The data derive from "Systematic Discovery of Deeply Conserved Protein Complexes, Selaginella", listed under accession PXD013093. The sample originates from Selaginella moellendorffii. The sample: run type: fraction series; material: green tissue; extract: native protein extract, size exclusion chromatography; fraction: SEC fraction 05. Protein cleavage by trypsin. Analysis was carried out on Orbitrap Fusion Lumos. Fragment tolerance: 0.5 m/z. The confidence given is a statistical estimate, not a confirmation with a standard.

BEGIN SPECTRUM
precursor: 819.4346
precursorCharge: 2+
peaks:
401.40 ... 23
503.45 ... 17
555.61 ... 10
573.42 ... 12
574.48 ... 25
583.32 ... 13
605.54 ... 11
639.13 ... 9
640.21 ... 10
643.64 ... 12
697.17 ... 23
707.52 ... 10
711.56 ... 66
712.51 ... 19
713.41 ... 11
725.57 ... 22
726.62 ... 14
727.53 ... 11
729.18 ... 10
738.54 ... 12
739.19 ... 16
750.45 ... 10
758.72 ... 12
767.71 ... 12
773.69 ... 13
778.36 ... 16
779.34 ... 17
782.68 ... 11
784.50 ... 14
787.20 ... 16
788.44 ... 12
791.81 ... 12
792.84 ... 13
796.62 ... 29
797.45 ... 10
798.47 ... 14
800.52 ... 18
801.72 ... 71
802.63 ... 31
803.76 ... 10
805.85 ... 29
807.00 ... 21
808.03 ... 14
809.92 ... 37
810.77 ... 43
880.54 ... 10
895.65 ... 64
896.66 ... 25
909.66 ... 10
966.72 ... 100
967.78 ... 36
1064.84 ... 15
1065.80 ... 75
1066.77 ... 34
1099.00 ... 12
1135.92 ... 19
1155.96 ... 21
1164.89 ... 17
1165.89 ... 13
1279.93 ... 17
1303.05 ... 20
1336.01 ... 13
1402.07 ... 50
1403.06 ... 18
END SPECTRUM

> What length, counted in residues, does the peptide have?
The peptide is 16 residues long.

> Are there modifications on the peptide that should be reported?
The answer is no.

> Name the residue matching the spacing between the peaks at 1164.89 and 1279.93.
The two peaks differ by 115.04; this matches aspartate (D), residue mass 115.03.

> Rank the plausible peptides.
#1 STGLDVVAAIHAAEQR (confident, 99%)

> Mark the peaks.
503.45 y4, 573.42 b6, 574.48 y5, 697.17 y13++, 711.56 y6, 712.51 y6 isotope, 725.57 b8-H2O or y14++, 796.62 b9-H2O, 797.45 b9-H2O isotope, 810.77 precursor-H2O++, 895.65 y8, 896.66 y8 isotope, 909.66 b10-H2O, 966.72 y9, 967.78 y9 isotope, 1064.84 b11, 1065.80 y10, 1066.77 y10 isotope, 1135.92 b12, 1164.89 y11, 1165.89 y11 isotope, 1279.93 y12, 1336.01 b14

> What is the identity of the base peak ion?
Ion: y9. m/z: 966.72. Corresponds to the last 9 residues (AAIHAAEQR), charge 1+.

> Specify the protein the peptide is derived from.
MICOS complex subunit MIC60 (SELMODRAFT_443125, D8RYS8), residues 399 to 414 (shared; other genes: 1).

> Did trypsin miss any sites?
Zero missed sites.

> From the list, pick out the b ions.
b6, b11, b12 and b14.